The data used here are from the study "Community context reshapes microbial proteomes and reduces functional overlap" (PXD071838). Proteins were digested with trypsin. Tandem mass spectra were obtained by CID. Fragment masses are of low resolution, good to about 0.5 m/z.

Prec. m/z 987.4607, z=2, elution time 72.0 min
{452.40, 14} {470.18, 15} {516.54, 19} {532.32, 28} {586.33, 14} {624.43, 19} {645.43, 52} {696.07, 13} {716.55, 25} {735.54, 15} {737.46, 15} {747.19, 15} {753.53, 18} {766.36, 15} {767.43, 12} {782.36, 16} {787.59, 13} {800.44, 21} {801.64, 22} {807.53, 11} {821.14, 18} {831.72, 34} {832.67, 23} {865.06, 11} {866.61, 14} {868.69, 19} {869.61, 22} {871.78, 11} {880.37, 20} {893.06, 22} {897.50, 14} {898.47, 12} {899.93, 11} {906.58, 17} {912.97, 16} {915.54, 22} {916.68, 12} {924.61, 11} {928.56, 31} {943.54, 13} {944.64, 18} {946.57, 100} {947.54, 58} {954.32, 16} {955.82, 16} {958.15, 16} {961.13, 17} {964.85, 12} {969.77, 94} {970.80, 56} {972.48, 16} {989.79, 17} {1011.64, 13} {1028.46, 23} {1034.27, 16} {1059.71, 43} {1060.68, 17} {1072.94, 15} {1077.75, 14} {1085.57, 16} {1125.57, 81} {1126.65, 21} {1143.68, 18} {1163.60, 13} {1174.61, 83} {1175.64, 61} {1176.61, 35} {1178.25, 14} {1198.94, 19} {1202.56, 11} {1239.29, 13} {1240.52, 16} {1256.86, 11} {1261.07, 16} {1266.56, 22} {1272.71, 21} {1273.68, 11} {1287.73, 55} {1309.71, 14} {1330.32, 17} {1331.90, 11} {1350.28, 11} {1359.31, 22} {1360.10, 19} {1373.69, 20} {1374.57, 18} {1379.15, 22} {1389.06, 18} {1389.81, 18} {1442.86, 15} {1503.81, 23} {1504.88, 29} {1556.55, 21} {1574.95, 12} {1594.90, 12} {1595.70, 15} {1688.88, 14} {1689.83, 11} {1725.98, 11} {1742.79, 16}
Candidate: VWNADTLDIDDALNADGR
Conf.: 0.99
Intensity explained: 36%
Backbone bonds with an ion: 13 of 17
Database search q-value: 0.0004
Protein match: Probable phosphoketolase (SAMN02745229_01966, A0A1M5Z387)
Location: 445-462
Species: Butyrivibrio fibrisolvens
Neutral mass: 1972.907 Da
Order not fixed by the main ion series: V1-W2, N14-D16, G17-R18
Fragment matches: 532.32 (y5), 586.33 (b5), 645.43 (y6), 716.55 (y7), 800.44 (b7), 897.50 (b8-18), 915.54 (b8), 916.68 (b8 M+1), 946.57 (y9), 947.54 (y9 M+1), 1059.71 (y10), 1060.68 (y10 M+1), 1125.57 (b10-18), 1143.68 (b10), 1174.61 (y11), 1175.64 (y11 M+1), 1287.73 (y12), 1442.86 (b13), 1503.81 (y14), 1574.95 (y15), 1688.88 (y16), 1689.83 (y16 M+1), 1742.79 (b16)